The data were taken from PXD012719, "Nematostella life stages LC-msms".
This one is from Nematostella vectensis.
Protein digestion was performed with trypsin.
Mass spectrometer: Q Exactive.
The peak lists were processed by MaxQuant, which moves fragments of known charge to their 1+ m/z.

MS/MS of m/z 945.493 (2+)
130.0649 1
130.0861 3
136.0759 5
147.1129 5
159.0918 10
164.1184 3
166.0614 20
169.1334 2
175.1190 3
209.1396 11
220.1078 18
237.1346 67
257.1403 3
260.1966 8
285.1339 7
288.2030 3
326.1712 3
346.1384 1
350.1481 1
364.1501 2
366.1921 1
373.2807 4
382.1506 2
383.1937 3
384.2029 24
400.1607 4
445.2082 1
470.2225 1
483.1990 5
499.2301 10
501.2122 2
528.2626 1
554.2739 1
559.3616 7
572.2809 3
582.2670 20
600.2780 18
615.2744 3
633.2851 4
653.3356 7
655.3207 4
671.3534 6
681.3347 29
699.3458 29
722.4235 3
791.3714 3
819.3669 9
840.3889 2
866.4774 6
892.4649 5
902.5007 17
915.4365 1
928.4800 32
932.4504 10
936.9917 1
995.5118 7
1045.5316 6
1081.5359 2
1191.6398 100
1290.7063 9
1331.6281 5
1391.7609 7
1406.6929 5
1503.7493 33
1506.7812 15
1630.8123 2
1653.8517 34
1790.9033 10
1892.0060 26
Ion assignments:
147.1129  y1+
260.1966  y2+
373.2807  y3+
559.3616  y4+
722.4235  y5+
866.4774  y7+
995.5118  y8+
1191.6398  y10+
1290.7063  y11+
1391.7609  y12+
1506.7812  y13+
1653.8517  y14+
1790.9033  y15+
237.1346  b2+
384.2029  b3+
499.2301  b4+
600.2780  b5+
699.3458  b6+
1081.5359  b10+
1331.6281  b12+
130.0861  y1-NH3+
366.1921  b3-H2O+
582.2670  b5-H2O+
681.3347  b6-H2O+
209.1396  a2+
572.2809  a5+
671.3534  a6+
257.1403  HF-CO internal
285.1339  HF internal
326.1712  PVE internal
346.1384  FDT-H2O internal
350.1481  YW internal
364.1501  FDT internal
383.1937  PVEG internal
400.1607  HFD internal
470.2225  PVEGS internal
501.2122  HFDT internal
633.2851  PVEGSY internal
136.0759  immonium Y
159.0918  immonium W
Plausible peptides:
#1 VHFDTVPVEGSYWILK [0.99]
PTMs: none; Monoisotopic mass: 1888.9723 Da; Explained intensity: 69%; Backbone bonds with an ion: 14 of 15; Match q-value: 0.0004; Protein: Lipocalin/cytosolic fatty-acid binding domain-containing protein (NEMVEDRAFT_v1g170611, A7SH61); Protein positions: 101-116; Observed mass: 1888.971 Da; Order not fixed by the main ion series: P7-V8